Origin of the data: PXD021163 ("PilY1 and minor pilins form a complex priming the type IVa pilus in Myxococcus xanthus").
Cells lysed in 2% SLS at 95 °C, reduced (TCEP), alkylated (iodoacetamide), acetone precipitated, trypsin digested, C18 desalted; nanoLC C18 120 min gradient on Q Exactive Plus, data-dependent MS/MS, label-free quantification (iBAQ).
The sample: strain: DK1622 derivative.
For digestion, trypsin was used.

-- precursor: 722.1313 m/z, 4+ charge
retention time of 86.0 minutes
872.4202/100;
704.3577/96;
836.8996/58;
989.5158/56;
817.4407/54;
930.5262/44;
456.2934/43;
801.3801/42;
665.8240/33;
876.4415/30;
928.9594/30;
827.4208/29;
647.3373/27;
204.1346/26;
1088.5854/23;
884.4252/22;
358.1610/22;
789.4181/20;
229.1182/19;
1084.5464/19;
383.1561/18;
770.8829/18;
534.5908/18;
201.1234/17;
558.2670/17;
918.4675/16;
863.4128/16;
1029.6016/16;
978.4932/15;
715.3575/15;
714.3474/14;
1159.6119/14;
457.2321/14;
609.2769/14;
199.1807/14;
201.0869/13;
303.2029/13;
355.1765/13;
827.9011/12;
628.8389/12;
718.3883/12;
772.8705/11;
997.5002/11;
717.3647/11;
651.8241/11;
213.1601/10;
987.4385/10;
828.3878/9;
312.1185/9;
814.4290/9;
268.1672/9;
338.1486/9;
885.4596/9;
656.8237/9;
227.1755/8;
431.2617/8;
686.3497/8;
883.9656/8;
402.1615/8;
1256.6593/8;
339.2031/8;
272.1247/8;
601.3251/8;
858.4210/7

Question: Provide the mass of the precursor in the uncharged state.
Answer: 2884.496 Da; that is (m/z − 1.00728) times 4.

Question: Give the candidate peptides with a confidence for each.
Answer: IEHVHTPGN[Deamidated]SSGIVDGAALVLIGSEQVGK (confidence 90%)

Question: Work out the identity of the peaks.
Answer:
* 199.18 = LI-CO internal
* 204.13 = y2
* 213.16 = IV internal
* 227.18 = LI internal
* 272.12 = VDG internal
* 303.20 = y3
* 402.16 = GSEQ internal
* 431.26 = y4
* 534.59 = b16+++
* 558.27 = b17+++
* 609.28 = b12++
* 647.34 = y6
* 656.82 = b13-H2O++
* 665.82 = b13++
* 686.35 = y7-H2O
* 704.36 = y7
* 715.36 = b14++
* 717.36 = b6
* 772.87 = b15++
* 801.38 = b16++
* 814.43 = b7
* 817.44 = y8
* 827.90 = b17-H2O++
* 828.39 = b17-NH3++
* 836.90 = b17++
* 863.41 = b18-H2O++
* 872.42 = b18++
* 928.96 = b19++
* 930.53 = y9
* 978.49 = b20++
* 1029.60 = y10

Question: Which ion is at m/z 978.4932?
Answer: The peak at m/z 978.4932 belongs to b20++, i.e. the first 20 residues (IEHVHTPGNSSGIVDGAALV), charge 2+.

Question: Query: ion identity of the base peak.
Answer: m/z 872.4202 corresponds to b18++, i.e. the first 18 residues (IEHVHTPGNSSGIVDGAA), charge 2+.

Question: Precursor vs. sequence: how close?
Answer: Theoretical m/z = 722.1305, thus error = +1.1 ppm.

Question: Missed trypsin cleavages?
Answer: Missed cleavages: none.